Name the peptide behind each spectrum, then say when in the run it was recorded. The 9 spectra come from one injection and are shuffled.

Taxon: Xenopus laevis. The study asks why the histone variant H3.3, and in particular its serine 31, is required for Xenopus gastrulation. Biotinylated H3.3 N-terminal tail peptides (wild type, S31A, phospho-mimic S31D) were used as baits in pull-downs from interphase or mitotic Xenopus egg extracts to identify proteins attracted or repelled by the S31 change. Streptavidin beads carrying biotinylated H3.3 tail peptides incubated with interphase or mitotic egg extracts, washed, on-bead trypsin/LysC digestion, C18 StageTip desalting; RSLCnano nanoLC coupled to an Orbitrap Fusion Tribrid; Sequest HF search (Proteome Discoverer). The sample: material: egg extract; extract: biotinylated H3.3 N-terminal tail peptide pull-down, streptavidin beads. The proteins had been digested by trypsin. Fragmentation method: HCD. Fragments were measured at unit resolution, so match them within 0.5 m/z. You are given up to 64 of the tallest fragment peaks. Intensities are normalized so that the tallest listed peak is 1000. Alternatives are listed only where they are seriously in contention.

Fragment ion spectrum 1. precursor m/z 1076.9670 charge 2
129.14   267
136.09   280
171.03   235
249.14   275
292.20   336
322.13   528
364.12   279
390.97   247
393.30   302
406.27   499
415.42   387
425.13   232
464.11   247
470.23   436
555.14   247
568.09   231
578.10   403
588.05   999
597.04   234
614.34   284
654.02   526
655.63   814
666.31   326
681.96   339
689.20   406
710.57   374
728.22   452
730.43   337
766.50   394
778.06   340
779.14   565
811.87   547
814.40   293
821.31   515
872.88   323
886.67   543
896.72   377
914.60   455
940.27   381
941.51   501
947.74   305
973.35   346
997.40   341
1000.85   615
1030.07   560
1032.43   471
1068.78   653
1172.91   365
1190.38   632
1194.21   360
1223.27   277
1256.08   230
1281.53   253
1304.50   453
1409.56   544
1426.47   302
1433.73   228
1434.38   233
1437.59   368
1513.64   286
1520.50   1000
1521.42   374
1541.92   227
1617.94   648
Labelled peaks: 322.13: y(2) | 425.13: y(3) | 588.05: y(4) | 1190.38: y(9) | 1304.50: y(10) | 1520.50: y(12) | 292.20: b(2) | 406.27: b(3) | 1437.59: b(12) | 821.31: a(7) | 1521.42: y(12) iso1
Proposed peptide: YKNNISENEEESQYCFR, secure
Eluted at 21.4 min

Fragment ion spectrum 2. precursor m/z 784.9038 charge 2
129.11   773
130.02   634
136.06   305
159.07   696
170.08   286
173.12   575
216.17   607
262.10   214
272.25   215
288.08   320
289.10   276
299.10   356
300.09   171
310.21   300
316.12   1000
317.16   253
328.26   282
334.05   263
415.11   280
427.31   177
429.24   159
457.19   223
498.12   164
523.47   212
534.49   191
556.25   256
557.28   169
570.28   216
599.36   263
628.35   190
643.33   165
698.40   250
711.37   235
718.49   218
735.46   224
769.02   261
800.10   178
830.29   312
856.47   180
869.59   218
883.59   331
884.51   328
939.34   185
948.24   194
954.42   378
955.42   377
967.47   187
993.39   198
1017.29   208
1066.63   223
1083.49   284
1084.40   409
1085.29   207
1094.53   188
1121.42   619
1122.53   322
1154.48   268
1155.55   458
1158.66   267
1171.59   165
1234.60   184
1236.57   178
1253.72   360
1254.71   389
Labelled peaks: 310.21: y(2) | 457.19: y(3) | 556.25: y(4) | 883.59: y(7) | 954.42: y(8) | 1083.49: y(9) | 1154.48: y(10) | 1253.72: y(11) | 316.12: b(2) | 415.11: b(3) | 129.11: y(1)-H2O | 1066.63: y(9)-NH3 | 1236.57: y(11)-NH3 | 1094.53: b(10)-H2O | 288.08: a(2) | 136.06: Imm-Y
Proposed peptide: WEVAEAVLDVFYK, secure
Eluted at 110.1 min

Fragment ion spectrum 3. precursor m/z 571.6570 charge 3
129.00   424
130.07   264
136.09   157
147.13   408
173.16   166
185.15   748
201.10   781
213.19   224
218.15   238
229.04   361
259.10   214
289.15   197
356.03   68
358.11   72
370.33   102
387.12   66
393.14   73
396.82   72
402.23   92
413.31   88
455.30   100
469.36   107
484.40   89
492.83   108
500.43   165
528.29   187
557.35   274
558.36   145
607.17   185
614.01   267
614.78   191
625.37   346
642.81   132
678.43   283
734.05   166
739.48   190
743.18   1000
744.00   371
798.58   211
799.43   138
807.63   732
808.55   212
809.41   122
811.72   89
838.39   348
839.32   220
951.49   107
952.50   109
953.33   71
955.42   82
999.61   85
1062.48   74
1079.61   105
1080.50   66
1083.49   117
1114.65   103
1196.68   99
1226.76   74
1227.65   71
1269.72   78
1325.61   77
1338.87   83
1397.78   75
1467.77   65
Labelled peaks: 147.13: y(1) | 218.15: y(2) | 289.15: y(3) | 402.23: y(4) | 393.14: y(7)^2 | 999.61: y(9) | 500.43: y(9)^2 | 557.35: y(10)^2 | 1226.76: y(11) | 614.01: y(11)^2 | 678.43: y(12)^2 | 743.18: y(13)^2 | 807.63: y(14)^2 | 229.04: b(2) | 358.11: b(3) | 607.17: b(10)^2 | 129.00: y(1)-H2O | 734.05: y(13)-H2O^2 | 798.58: y(14)-H2O^2 | 739.48: b(13)-H2O^2 | 201.10: a(2) | 1227.65: y(11) iso1
Proposed peptide: VEEEINTLRQVLAAK, secure
Eluted at 59.0 min

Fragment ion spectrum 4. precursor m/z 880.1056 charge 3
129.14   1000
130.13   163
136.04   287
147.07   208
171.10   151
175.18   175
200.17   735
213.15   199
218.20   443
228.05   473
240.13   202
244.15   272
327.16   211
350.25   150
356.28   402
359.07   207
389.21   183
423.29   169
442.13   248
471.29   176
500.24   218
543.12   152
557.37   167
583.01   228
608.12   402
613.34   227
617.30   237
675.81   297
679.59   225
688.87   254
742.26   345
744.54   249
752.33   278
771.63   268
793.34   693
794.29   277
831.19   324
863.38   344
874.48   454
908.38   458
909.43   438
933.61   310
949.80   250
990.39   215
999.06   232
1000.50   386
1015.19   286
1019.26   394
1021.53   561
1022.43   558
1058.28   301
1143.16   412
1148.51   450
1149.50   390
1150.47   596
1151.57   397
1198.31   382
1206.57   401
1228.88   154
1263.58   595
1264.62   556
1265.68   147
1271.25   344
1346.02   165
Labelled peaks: 147.07: y(1) | 218.20: y(2) | 608.12: y(5) | 793.34: y(7) | 908.38: y(8) | 1021.53: y(9) | 1150.47: y(10) | 1263.58: y(11) | 1206.57: y(21)^2 | 228.05: b(2) | 356.28: b(3) | 1148.51: b(10) | 129.14: y(1)-H2O | 200.17: a(2) or y(2)-H2O | 949.80: y(16)^2 or b(17)-H2O^2 | 136.04: Imm-Y | 794.29: y(7) iso1 | 1149.50: b(10) iso1 | 1151.57: y(10) iso1 | 1264.62: y(11) iso1
Proposed peptide: NLQGAKEDYEKVLELDANNFEAK, secure
Eluted at 60.7 min

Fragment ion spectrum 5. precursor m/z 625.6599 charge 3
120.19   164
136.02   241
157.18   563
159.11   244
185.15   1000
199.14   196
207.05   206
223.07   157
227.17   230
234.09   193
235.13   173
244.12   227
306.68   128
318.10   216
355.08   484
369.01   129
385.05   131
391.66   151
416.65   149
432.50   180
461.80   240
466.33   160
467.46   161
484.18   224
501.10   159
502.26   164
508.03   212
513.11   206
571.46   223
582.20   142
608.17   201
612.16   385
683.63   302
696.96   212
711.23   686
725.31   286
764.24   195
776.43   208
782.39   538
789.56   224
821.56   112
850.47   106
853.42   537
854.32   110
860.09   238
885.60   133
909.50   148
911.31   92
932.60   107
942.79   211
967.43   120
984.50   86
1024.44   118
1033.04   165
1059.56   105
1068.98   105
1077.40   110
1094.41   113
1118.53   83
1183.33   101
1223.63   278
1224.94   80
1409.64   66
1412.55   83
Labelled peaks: 234.09: y(2) | 711.23: y(6) | 782.39: y(7) | 853.42: y(8) | 484.18: y(9)^2 | 1223.63: y(11) | 612.16: y(11)^2 | 1409.64: y(12) | 789.56: y(14)^2 | 185.15: b(2) | 466.33: b(5) | 909.50: b(8) | 821.56: b(15)^2 | 157.18: a(2) | 120.19: Imm-F | 159.11: Imm-W | 854.32: y(8) iso1
Proposed peptide: ALIPAWEQLAASFQDSK, secure
Eluted at 101.5 min

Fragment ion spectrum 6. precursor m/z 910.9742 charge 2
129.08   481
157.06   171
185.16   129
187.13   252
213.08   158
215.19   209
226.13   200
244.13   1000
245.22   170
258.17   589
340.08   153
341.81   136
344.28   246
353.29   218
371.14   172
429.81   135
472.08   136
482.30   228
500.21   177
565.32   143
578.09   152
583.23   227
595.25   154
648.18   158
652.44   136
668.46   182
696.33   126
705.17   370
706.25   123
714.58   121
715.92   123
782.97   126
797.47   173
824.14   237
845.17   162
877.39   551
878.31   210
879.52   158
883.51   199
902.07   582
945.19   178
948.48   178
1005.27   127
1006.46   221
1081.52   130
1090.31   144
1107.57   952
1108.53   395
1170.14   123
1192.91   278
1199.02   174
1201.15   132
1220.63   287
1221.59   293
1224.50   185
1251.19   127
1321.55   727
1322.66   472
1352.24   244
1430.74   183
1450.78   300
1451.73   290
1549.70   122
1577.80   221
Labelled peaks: 244.13: y(2) | 877.39: y(8) | 1006.46: y(9) | 1107.57: y(10) | 1220.63: y(11) | 1321.55: y(12) | 1450.78: y(13) | 157.06: b(2) | 258.17: b(3) | 371.14: b(4) | 500.21: b(5) | 1430.74: b(14) | 715.92: b(14)^2 | 1577.80: b(15) | 226.13: y(2)-H2O | 652.44: y(12)-H2O^2 | 353.29: b(4)-H2O | 482.30: b(5)-H2O | 583.23: b(6)-H2O | 696.33: b(7)-H2O | 797.47: b(8)-H2O | 129.08: a(2) | 902.07: precursor-H2O^2 | 878.31: y(8) iso1 | 1108.53: y(10) iso1 | 1322.66: y(12) iso1 | 1451.73: y(13) iso1
Proposed peptide: GVTLETITEGDGRTFPK, secure
Eluted at 50.4 min

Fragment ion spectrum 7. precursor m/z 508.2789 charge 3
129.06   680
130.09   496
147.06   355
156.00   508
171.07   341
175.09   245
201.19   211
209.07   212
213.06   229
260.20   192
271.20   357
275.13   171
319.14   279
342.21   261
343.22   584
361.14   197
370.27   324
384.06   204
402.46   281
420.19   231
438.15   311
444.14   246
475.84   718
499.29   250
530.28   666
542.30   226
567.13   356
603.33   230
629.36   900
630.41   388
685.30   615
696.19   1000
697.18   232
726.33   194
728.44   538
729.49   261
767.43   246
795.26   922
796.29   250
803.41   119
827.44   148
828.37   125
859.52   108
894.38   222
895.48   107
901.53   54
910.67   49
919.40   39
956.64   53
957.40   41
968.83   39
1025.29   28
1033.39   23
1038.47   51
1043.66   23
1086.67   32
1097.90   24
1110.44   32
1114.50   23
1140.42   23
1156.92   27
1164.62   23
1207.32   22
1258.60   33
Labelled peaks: 147.06: y(1) | 260.20: y(2) | 530.28: y(5) | 629.36: y(6) | 728.44: y(7) | 827.44: y(8) | 956.64: y(9) | 209.07: b(2) | 438.15: b(4) | 567.13: b(5) | 696.19: b(6) | 795.26: b(7) | 894.38: b(8) | 1164.62: b(11) | 129.06: y(1)-H2O | 342.21: y(3)-NH3 | 319.14: b(3)-H2O | 420.19: b(4)-H2O | 1033.39: b(10)-NH3 | 630.41: y(6) iso1 | 697.18: b(6) iso1 | 729.49: y(7) iso1 | 796.29: b(7) iso1 | 895.48: b(8) iso1
Proposed peptide: HAQTEEVVVGNVIK, secure
Eluted at 22.7 min

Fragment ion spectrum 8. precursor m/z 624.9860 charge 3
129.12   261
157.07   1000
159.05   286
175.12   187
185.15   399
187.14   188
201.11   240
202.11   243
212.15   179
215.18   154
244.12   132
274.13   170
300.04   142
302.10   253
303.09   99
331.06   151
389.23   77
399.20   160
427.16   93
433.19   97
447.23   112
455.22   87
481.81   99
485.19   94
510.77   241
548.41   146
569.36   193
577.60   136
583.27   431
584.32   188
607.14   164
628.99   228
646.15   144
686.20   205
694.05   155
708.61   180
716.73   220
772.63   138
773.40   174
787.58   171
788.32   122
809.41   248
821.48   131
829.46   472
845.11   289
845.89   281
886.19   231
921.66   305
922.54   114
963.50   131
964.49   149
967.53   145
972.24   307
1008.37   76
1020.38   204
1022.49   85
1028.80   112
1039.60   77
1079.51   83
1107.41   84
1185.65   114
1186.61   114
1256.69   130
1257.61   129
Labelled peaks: 389.23: y(3) | 583.27: y(5) | 967.53: y(8) | 1185.65: y(10) | 1256.69: y(11) | 628.99: y(11)^2 | 787.58: y(13)^2 | 845.11: y(14)^2 | 185.15: b(2) | 300.04: b(3) | 646.15: b(11)^2 | 129.12: y(1)-H2O | 821.48: y(7)-NH3 | 157.07: a(2) | 159.05: Imm-W | 584.32: y(5) iso1 | 1257.61: y(11) iso1
Proposed peptide: AIDWMAFAERVPPNQK, secure
Eluted at 70.4 min

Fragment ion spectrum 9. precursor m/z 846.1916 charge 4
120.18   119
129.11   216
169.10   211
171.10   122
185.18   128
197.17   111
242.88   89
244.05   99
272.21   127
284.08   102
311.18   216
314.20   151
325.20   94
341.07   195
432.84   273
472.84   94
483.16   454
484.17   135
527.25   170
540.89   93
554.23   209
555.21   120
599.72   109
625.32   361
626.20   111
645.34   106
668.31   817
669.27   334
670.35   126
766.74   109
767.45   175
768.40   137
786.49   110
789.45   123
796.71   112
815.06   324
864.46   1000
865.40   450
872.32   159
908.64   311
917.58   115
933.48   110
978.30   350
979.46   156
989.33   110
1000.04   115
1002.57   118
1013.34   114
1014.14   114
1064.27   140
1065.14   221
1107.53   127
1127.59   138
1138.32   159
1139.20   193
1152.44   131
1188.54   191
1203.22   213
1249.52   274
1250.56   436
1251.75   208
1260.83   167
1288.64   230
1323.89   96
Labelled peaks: 272.21: y(2) | 483.16: y(4) | 554.23: y(5) | 668.31: y(6) | 767.45: y(7) | 432.84: y(8)^2 | 978.30: y(9) | 1107.53: y(10) | 1288.64: b(11) | 786.49: b(13)^2 | 815.06: b(14)^2 | 1013.34: b(18)^2 | 1138.32: b(20)^2 | 1250.56: b(22)-H2O^2 | 864.46: y(8) or b(15)^2 | 484.17: y(4) iso1 | 669.27: y(6) iso1 | 979.46: y(9) iso1
Proposed peptide: IKDIRVLYGETPWGVSPICFENPVNAPNPR, secure
Eluted at 88.0 min